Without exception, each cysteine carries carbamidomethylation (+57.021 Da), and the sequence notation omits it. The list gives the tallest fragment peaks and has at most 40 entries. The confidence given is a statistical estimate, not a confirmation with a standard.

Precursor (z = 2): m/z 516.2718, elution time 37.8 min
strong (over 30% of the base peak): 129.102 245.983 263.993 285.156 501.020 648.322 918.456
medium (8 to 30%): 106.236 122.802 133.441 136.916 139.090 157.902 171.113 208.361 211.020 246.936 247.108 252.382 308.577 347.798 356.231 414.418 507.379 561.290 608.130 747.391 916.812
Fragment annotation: 129.102 [y1-18] | 171.113 [b2] | 285.156 [b3] | 561.290 [y5] | 648.322 [y6] | 747.391 [y7] | 918.456 [y9]
Peptide: LGNVSIEGDK
Certainty: secure, 99%
Mods: none | Theoretical neutral mass: 1030.5295 Da | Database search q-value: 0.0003 | Observed mass: 1030.529 Da | Stretches of unproven order: I6-K10

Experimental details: organism=Plasmodium berghei ANKA. Experimental condition: strain: ANKA. The digest was prepared with trypsin. Tandem mass spectra were obtained on Orbitrap Fusion Lumos.